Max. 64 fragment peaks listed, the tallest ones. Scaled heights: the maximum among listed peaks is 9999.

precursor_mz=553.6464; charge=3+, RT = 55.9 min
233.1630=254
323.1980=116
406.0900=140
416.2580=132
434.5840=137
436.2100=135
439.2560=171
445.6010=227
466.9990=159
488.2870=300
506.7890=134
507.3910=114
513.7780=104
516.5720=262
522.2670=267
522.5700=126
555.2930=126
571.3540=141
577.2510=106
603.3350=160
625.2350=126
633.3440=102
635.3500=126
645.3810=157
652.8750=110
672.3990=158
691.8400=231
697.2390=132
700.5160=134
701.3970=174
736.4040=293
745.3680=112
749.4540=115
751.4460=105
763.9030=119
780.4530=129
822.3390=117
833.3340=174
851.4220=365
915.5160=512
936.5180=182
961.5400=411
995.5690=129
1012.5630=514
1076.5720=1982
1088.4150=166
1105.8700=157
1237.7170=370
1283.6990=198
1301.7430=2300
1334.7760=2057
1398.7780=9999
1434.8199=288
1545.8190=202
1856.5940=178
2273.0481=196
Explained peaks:
a2 233.16
y4 522.27
y5-CH4SO 571.35
y5 635.35
y6-CH4SO 672.40
y6 736.40
y7 851.42
y8-CH4SO 915.52
y9 1076.57
y11-CH4SO 1237.72
y11-H2O 1283.70
y11 1301.74
y12-CH4SO 1334.78
y12 1398.78
y13 1545.82
First choice: LFPPKPKDTLM[+15.9949]ISR (prob. 99%)
Modified residues: oxidation on M11
Elemental formula: C76H127N19O20S
Monoisotopic mass: 1657.9225 Da
Error: -3.1 ppm
Order taken from the database: P4-K5, P6-K7, M11-R14

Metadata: This one is from Homo sapiens. The sample: material: esophageal biopsy. Digestion was done with trypsin. The measurements were made on timsTOF Pro 2.